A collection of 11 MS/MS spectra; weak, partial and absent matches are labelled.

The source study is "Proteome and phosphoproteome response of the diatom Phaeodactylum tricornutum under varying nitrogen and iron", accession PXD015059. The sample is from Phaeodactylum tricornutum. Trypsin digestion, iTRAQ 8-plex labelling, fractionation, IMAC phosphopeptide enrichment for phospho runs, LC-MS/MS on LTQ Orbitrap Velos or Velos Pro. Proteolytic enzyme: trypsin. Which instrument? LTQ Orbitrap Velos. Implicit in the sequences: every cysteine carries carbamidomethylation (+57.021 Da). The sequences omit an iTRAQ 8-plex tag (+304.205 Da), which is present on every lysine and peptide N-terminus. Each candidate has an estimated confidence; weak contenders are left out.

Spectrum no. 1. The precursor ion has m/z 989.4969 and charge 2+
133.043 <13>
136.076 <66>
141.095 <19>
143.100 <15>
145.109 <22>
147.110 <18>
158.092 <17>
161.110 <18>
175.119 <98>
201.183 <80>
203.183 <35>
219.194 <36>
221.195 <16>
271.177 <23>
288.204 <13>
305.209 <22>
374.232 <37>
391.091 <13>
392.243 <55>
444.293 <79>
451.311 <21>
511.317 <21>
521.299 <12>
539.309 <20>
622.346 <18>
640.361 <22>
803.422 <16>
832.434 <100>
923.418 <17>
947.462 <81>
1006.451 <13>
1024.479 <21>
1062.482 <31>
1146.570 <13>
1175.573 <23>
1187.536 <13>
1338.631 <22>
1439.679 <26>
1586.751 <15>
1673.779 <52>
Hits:
* SFTYIDDCVEGVLR (prob. 99%)
Mods: only the fixed ones
Precursor mass error: -1.4 ppm
Protein: NAD-dependent epimerase/dehydratase domain-containing protein (PTTT1_LOCUS29762, A0A8J9TFB8)
Marked peaks: y7 = 832.434, y1 = 175.119, y8 = 947.462, y4 = 444.293, Imm-Y = 136.076, b1 = 392.243, y9 = 1062.482, y12 = 1439.679, y2-NH3 = 271.177, y10 = 1175.573, b3 = 640.361, y11 = 1338.631, a2 = 511.317, b2 = 539.309, b3-H2O = 622.346, y1-NH3 = 158.092, b4 = 803.422, y13 = 1586.751, Imm-C(cam) = 133.043, b7 = 1146.570, y2 = 288.204, int. DDC = 391.091, b2-H2O = 521.299

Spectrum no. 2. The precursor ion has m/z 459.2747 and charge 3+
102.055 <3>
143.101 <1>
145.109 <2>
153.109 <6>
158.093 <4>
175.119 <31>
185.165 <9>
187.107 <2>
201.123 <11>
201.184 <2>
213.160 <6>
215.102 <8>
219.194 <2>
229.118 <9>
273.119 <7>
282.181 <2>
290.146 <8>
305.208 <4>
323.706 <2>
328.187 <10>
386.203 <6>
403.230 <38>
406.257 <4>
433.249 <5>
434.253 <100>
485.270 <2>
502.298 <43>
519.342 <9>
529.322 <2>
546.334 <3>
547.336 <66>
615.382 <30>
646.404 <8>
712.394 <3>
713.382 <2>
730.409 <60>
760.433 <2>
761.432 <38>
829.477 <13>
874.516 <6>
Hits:
* EIVDLVLDR (prob. 99%)
Mods: only the fixed ones
Precursor mass error: -0.2 ppm
Marked peaks: b1 = 434.253, b2 = 547.336, y6 = 730.409, y4 = 502.298, b4 = 761.432, y3 = 403.230, y1 = 175.119, y5 = 615.382, y7 = 829.477, int. DL-CO = 201.123, int. IVD = 328.187, a2 = 519.342, int. IV-CO = 185.165, int. DL = 229.118, int. VD = 215.102, b3 = 646.404, y2 = 290.146, y2-NH3 = 273.119, int. IV = 213.160, y3-NH3 = 386.203, b5 = 874.516, y1-NH3 = 158.093, a1 = 406.257, Imm-E = 102.055, y6-H2O = 712.394, y4-NH3 = 485.270, y6-NH3 = 713.382, int. VD-CO = 187.107

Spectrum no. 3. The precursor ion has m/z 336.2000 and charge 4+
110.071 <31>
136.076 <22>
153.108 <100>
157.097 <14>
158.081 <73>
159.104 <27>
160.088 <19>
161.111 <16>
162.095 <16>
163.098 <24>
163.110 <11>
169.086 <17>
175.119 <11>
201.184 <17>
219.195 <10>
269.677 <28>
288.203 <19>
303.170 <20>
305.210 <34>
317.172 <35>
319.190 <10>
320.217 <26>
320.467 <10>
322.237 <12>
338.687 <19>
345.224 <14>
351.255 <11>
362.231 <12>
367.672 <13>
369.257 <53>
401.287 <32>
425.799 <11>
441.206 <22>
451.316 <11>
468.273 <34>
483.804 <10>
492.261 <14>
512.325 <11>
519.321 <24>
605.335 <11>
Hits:
* GVVDEIHLR (prob. 70%)
* none of these (prob. 30%)
Marked peaks: intact tag = 305.210, Imm-H = 110.071, y4(2+) = 269.677, y2 = 288.203, b1 = 362.231, y1 = 175.119

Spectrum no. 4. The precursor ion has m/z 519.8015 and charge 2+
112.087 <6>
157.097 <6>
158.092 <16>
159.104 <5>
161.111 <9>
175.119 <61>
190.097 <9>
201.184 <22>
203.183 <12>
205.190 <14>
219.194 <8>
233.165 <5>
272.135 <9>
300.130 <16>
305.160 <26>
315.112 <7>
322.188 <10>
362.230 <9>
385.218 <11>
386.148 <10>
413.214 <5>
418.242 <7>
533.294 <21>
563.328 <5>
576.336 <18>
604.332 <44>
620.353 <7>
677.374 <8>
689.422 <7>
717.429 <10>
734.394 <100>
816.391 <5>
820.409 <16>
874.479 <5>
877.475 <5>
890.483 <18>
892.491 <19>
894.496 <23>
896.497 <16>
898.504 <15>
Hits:
* GGGGALFR (prob. 99%)
Mods: only the fixed ones
Precursor mass error: -3.9 ppm
Protein: ribose-5-phosphate isomerase (PTTT1_LOCUS7444, A0A8J9TF24)
Marked peaks: y1 = 175.119, b5 = 604.332, y2-NH3 = 305.160, b4 = 533.294, y1-NH3 = 158.092, b6 = 717.429, y2 = 322.188, b1 = 362.230, y7 = 677.374, y3-NH3 = 418.242, a6 = 689.422, y6 = 620.353, Imm-R-NH3 = 112.087, y5 = 563.328

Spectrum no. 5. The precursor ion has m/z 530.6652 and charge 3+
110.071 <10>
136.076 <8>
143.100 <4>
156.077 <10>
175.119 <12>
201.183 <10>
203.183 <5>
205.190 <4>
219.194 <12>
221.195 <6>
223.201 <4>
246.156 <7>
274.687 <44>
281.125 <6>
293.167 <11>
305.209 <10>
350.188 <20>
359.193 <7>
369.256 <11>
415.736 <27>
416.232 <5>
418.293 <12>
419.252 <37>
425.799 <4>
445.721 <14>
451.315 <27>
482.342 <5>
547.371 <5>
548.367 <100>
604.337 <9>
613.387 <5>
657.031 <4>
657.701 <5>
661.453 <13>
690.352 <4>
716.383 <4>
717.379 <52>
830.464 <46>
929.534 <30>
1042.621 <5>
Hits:
* NPSNLVIPK (prob. 99%)
Mods: only the fixed ones
Precursor mass error: -1.5 ppm
Protein: NAD(P)-binding domain-containing protein (PHATRDRAFT_42659, B7FP35)
Marked peaks: y2 = 548.367, b4 = 717.379, b5 = 830.464, y2(2+) = 274.687, b1 = 419.252, b6 = 929.534, y1 = 451.315, y3 = 661.453, intact tag = 305.209, b7 = 1042.621

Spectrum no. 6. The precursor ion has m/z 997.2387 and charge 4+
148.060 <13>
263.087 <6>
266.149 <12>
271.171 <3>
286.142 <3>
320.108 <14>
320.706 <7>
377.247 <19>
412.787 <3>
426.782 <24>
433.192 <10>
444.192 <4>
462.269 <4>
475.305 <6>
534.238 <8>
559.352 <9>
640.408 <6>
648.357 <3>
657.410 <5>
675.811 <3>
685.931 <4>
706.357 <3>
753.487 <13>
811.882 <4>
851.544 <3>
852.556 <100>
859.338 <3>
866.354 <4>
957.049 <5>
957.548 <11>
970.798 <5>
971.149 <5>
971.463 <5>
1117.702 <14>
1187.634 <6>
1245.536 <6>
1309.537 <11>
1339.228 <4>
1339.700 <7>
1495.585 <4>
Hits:
* HVVLVPPAPVGADSETSASTATVADPM[+15.9949]AQM[+15.9949]GGATLGDE (prob. 90%)
Mods: oxidation on M27 and oxidation on M30
Precursor mass error: +0.4 ppm
Protein: Uncharacterized protein (PHATR_54197, B5Y5F3)
Marked peaks: b5 = 852.556, b5(2+) = 426.782, b4(2+) = 377.247, b8 = 1117.702, y3 = 320.108, y1 = 148.060, b4 = 753.487, int. PPA = 266.149, y13 = 1309.537, y4 = 433.192, b8(2+) = 559.352, y5 = 534.238, b3(2+) = 320.706, b3 = 640.408, b6(2+) = 475.305, y2 = 263.087, b22-H2O(2+) = 1187.634, y13-CH4SO = 1245.536, b10(2+) = 657.410, y15 = 1495.585, int. PPAPV = 462.269, int. PM[+15.9949]AQ = 444.192, y9 = 866.354, b11(2+) = 685.931, b2(2+) = 271.171

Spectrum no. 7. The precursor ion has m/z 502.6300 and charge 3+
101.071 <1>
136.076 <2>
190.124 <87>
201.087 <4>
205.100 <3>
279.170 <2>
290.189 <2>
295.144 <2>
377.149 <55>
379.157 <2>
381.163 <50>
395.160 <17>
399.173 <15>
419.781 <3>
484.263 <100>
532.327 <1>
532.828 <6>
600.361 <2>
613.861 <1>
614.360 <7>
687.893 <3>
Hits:
* KTPEYFL (prob. 90%)
Mods: only the fixed ones
Precursor mass error: -4.6 ppm
Protein: Serine/threonine-protein phosphatase (PTTT1_LOCUS21611, A0A8J9SLC9)
Marked peaks: b5(2+) = 614.360, b4(2+) = 532.828, b6(2+) = 687.893, b2(2+) = 419.781, y2 = 279.170, Imm-Y = 136.076

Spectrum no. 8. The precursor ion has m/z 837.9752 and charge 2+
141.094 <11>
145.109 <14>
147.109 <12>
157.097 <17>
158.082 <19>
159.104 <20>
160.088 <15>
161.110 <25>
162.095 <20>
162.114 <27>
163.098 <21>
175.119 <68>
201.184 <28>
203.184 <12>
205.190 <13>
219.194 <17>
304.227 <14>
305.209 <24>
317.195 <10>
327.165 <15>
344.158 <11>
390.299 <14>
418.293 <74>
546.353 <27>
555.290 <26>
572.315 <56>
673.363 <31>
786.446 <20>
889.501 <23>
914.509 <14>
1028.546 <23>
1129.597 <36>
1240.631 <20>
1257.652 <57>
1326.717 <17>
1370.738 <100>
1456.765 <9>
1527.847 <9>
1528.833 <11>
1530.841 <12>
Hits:
* LQTNQLTPSAAAR (prob. 99%)
Mods: only the fixed ones
Precursor mass error: -0.5 ppm
Protein: Uncharacterized protein (PTTT1_LOCUS3960, A0A8J9S292)
Marked peaks: b1 = 418.293, y1 = 175.119, y12 = 1257.652, y6 = 572.315, y11 = 1129.597, y7 = 673.363, b2 = 546.353, y6-NH3 = 555.290, y10 = 1028.546, b5 = 889.501, y12-NH3 = 1240.631, y8 = 786.446, int. PSAA = 327.165, a1 = 390.299, y9 = 914.509, int. QTN = 344.158, y3 = 317.195

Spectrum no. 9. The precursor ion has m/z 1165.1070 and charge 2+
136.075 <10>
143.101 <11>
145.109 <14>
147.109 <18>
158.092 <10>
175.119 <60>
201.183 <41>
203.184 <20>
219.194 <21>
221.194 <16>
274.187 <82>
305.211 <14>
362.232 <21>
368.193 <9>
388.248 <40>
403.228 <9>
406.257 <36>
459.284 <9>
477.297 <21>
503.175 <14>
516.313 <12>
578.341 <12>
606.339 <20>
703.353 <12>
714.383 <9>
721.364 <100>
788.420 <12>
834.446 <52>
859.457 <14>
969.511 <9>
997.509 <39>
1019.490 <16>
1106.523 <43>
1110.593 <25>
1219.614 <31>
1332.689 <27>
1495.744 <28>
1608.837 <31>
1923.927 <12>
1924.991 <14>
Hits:
* TAEDLYLLSCAGNTIEVR (prob. 99%)
Mods: only the fixed ones
Precursor mass error: +2.4 ppm
Protein: Acetyl-coa carboxylase (ACC1, B7G7S4)
Marked peaks: b4 = 721.364, y2 = 274.187, y1 = 175.119, b5 = 834.446, y10 = 1106.523, b6 = 997.509, b1 = 406.257, y14 = 1608.837, y11 = 1219.614, y13 = 1495.744, y12 = 1332.689, b7 = 1110.593, b2 = 477.297, b3 = 606.339, y9 = 1019.490, intact tag = 305.211, y8 = 859.457, y17 = 1923.927, b4-H2O = 703.353, y7 = 788.420, a3 = 578.341, y4 = 516.313, y1-NH3 = 158.092, Imm-Y = 136.075, a6 = 969.511, y3 = 403.228, b2-H2O = 459.284, y6-NH3 = 714.383

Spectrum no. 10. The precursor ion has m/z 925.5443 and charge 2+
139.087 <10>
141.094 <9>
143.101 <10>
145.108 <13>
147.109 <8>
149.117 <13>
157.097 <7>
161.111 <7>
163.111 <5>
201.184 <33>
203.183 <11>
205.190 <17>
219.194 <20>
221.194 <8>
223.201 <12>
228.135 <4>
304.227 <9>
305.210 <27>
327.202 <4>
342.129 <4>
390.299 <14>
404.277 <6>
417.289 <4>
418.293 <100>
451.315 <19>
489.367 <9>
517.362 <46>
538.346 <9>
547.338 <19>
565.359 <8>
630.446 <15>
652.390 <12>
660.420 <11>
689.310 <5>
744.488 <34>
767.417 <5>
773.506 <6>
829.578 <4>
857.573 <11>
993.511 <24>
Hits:
* LVINLPEDNSK (prob. 99%)
Mods: only the fixed ones
Precursor mass error: -1.6 ppm
Protein: Uncharacterized protein (PTTT1_LOCUS44414, A0A8J9T4B6)
Marked peaks: b1 = 418.293, b2 = 517.362, b4 = 744.488, intact tag = 305.210, y6 = 993.511, y1 = 451.315, b3 = 630.446, a1 = 390.299, y3 = 652.390, b5 = 857.573, y2 = 538.346, a2 = 489.367, y4 = 767.417, a5 = 829.578, int. IN = 228.135, int. VIN = 327.202, int. PED = 342.129

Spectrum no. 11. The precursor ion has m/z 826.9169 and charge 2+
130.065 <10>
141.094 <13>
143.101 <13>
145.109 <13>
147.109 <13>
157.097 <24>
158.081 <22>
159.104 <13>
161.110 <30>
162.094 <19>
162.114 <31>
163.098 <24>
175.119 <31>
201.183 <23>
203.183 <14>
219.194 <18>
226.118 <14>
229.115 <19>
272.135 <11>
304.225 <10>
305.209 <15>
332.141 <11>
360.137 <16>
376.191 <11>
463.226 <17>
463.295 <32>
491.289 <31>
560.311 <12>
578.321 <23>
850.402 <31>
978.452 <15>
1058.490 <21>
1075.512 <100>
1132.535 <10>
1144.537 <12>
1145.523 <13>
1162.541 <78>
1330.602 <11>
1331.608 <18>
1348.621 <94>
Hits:
* WSPQGGSSVSSNR (prob. 99%)
Mods: only the fixed ones
Precursor mass error: -1.7 ppm
Protein: Uncharacterized protein (PHATRDRAFT_49957, B7GCF7)
Marked peaks: y11 = 1075.512, y12 = 1162.541, a1 = 463.295, y1 = 175.119, b1 = 491.289, y9 = 850.402, b2 = 578.321, y11-NH3 = 1058.490, y4 = 463.226, intact tag = 305.209, y10 = 978.452, int. PQ = 226.118, y12-NH3 = 1145.523, y12-H2O = 1144.537, b2-H2O = 560.311, y2-NH3 = 272.135, y3 = 376.191